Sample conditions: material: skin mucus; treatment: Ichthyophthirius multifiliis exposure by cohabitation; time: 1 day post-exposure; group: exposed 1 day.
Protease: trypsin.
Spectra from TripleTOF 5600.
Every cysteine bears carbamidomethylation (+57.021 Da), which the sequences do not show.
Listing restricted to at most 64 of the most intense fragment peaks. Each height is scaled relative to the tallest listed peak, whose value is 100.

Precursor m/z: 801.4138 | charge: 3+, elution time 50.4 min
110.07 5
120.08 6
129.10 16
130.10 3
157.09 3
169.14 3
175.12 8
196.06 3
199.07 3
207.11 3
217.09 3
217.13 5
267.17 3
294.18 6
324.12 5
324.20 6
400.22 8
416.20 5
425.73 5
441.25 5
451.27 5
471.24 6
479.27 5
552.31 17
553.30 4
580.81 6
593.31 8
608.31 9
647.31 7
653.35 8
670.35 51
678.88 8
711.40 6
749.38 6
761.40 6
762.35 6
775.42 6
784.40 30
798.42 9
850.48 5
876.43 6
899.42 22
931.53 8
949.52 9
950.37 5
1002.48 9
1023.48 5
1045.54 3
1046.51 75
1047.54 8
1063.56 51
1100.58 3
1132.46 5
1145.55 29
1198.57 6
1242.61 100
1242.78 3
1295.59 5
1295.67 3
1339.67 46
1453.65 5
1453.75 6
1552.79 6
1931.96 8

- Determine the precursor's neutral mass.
  The value is 2401.220 Da, the product of (m/z − 1.00728) and 3.

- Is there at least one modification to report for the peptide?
  No, nothing to report.

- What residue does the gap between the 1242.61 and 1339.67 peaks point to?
  The spacing of 97.06 matches proline (P), whose residue mass is 97.05.

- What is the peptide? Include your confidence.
  GVKDAHGGKVNPPVFDMTTYLR
ID confidence: 99%
Alternative assignments: none in contention

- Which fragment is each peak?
  imm(H) 110.07, imm(F) 120.08, a2 129.10, b2 157.09, y1 175.12, internal PPV 294.18, b4 400.22, b9^2+ 425.73, y3 451.27, b5 471.24, y4 552.31, b12^2+ 580.81, b6 608.31, b7-H2O 647.31, y5 653.35, y11^2+ 670.35, b14^2+ 678.88, y20^3+ 749.38, y6 784.40, y7 899.42, b10-H2O 931.53, b10 949.52, b11-H2O 1045.54, y8 1046.51, b11 1063.56, y9 1145.55, y10 1242.61, y11 1339.67, y13 1552.79, y17 1931.96